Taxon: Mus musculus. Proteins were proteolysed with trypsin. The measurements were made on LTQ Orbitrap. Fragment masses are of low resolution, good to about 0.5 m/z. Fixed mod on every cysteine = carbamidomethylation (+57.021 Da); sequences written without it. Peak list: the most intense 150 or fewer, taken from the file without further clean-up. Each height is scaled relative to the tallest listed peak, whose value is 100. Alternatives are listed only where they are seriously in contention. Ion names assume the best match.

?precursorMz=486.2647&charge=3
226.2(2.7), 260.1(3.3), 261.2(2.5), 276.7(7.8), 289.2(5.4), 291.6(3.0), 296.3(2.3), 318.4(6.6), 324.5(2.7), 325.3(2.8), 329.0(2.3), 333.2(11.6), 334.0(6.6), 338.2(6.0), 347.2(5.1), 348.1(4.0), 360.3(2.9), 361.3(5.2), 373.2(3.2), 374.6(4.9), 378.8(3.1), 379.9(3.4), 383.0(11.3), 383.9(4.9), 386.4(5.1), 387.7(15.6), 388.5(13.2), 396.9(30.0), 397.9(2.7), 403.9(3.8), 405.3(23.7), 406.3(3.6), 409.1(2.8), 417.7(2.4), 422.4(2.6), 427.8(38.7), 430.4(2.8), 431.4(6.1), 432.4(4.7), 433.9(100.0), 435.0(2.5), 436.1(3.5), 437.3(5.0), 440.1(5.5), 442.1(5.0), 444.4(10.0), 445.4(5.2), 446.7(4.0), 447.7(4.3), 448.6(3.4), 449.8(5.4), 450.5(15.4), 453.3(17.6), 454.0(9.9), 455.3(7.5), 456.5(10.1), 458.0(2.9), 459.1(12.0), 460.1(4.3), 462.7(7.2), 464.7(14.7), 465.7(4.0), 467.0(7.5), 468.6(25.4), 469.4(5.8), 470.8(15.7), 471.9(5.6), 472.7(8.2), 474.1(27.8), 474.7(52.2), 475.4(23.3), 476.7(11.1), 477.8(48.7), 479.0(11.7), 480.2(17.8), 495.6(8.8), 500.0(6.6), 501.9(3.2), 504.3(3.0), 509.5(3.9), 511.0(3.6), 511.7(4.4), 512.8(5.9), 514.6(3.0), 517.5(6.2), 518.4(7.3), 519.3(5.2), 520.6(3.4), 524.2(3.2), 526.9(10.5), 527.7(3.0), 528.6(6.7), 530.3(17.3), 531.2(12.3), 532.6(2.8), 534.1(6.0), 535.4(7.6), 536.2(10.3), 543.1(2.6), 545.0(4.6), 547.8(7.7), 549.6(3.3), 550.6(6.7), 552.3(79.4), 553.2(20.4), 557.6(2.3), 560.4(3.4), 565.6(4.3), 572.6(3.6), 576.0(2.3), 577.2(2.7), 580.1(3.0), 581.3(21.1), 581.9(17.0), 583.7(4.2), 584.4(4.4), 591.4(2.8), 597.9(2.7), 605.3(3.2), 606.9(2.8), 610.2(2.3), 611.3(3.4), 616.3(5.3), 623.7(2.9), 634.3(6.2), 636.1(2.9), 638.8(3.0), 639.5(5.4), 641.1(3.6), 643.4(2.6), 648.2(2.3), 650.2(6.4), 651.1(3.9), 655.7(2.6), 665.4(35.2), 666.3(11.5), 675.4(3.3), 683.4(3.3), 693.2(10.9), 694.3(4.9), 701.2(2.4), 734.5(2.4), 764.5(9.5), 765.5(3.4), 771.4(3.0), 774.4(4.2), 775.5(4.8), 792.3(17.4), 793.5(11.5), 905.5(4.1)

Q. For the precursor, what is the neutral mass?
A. Multiplying (m/z − 1.00728) by 3 gives a neutral mass of 1455.772 Da.

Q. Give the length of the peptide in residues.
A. It contains 13 residues.

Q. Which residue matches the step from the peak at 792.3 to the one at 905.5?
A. A gap of 113.2 fits leucine or isoleucine (L/I), residue mass 113.1.

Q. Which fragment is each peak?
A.
y3: 405.3
y4: 552.3
y5: 665.4
y5²⁺: 333.2
y6: 764.5
y6²⁺: 383.0
y8²⁺: 495.6
y10²⁺: 581.3
y11³⁺: 433.9
b8: 792.3
b8²⁺: 396.9
b9: 905.5
b9²⁺: 453.3
b10²⁺: 526.9
b9-H2O²⁺: 444.4
b7 or y12²⁺: 693.2
y3 M+1: 406.3
y4 M+1: 553.2
y5 M+1: 666.3
y6 M+1: 765.5
b8 M+1: 793.5

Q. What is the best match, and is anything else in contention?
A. ASHTAPQVLFSHR[Label:13C(6)] (prob. 0.99)

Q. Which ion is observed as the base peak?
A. The peak at m/z 433.9 is assigned to y11³⁺, which represents the last 11 residues (HTAPQVLFSHR), charge 3+.

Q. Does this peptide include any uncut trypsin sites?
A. There are none.